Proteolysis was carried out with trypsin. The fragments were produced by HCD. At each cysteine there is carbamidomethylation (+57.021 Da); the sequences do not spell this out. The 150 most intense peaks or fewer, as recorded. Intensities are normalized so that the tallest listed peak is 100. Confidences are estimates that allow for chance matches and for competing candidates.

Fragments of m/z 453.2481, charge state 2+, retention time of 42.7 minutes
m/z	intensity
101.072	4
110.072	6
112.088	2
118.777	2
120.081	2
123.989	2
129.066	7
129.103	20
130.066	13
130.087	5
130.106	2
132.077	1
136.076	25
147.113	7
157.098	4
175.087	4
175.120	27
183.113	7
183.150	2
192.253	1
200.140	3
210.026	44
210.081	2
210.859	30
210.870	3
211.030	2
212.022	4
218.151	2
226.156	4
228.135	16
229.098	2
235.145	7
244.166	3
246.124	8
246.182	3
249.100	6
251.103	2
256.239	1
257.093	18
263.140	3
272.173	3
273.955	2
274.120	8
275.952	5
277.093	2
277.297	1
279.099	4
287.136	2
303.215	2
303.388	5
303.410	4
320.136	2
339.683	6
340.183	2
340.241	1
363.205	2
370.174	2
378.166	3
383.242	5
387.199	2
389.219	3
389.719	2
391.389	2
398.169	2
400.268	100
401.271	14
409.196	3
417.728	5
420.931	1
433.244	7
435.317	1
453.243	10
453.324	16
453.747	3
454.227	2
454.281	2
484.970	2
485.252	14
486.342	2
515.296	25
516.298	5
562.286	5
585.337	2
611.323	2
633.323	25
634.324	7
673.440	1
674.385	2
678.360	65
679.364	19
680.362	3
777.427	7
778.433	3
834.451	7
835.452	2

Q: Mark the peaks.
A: y3 = 400.268; y5 = 678.360; y1 = 175.120; y4 = 515.296; imm Y = 136.076; GV-CO internal = 129.103; y5 M+1 = 679.364; b3 = 228.135; y3 M+1 = 401.271; y7 = 834.451; b2 = 129.066; VY-CO internal = 235.145; y6 = 777.427; y5++ = 339.683; y4 M+1 = 516.298; y7++ = 417.728; y3-NH3 = 383.242; GV internal = 157.098; YD internal = 279.099; PK internal = 226.156; a2 = 101.072; y6++ = 389.219; VYD internal = 378.166; a3 = 200.140; y5 M+2 = 680.362; y6 M+1 = 778.433; VY internal = 263.140; y2 = 303.215; y6++ M+1 = 389.719; y5++ M+1 = 340.183; YD-CO internal = 251.103; GV-CO internal M+1 = 130.106; y7 M+1 = 835.452; imm R-NH3 = 112.088

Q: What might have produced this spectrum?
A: AGVYDPKR (very strong)

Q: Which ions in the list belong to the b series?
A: b2 and b3.

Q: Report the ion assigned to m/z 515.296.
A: That peak, m/z 515.296, is y4: the last 4 residues (DPKR), charge 1+.

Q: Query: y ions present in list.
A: y1, y2, y3, y4, y5, y6 and y7.